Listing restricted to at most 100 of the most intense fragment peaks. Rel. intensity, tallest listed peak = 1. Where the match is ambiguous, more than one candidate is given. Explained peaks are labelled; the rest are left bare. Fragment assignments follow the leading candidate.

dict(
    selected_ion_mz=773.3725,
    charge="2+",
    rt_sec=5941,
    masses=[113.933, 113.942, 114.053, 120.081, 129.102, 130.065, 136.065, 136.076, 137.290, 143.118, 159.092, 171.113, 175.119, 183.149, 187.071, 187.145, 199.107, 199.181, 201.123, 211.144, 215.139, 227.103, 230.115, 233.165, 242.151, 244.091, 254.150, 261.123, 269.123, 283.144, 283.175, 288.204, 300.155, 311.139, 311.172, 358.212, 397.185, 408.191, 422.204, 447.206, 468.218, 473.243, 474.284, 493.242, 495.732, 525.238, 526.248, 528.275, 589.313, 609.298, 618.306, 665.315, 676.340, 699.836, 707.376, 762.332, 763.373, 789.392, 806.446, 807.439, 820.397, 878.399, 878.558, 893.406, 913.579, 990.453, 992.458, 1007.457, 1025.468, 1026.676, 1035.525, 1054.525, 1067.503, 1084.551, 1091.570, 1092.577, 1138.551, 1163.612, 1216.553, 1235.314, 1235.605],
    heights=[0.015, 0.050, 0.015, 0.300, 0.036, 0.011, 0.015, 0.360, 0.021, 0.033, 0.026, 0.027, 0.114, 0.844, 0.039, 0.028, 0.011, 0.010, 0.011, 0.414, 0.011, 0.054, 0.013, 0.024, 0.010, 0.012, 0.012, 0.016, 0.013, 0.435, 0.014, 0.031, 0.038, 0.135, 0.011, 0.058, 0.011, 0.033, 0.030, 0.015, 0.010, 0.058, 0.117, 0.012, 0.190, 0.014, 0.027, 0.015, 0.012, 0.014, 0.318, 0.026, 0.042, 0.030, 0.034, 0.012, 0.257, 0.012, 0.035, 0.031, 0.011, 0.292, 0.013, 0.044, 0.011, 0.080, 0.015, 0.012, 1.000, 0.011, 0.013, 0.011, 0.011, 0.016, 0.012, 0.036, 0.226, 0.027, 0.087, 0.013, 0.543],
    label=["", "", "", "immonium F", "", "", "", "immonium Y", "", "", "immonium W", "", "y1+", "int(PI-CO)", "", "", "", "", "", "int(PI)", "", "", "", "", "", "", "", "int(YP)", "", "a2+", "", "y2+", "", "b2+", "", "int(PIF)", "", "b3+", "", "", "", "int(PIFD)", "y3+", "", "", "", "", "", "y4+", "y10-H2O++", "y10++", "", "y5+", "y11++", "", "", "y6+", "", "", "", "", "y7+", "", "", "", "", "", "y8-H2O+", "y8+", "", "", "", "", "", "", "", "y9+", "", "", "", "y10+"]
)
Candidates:
1. FYPIFDSSDWLR, 99%
Matched intensity: 80%
Bond coverage: 11 of 11
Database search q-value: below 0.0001
Protein match: Thiamine-phosphate diphosphorylase (Pden_0038, A1AY11)
Taxon: Paracoccus denitrificans
Order taken from the database: none

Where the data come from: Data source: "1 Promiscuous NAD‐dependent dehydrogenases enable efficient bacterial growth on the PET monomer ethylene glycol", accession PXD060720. Organism of origin: Paracoccus denitrificans SD1. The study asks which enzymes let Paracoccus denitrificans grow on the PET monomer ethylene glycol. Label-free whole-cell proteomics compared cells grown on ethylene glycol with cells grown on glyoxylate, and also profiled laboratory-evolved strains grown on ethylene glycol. Conditions of this sample: material: cells. Cleaved with trypsin. Fragmentation: HCD; instrument: Orbitrap Exploris 480.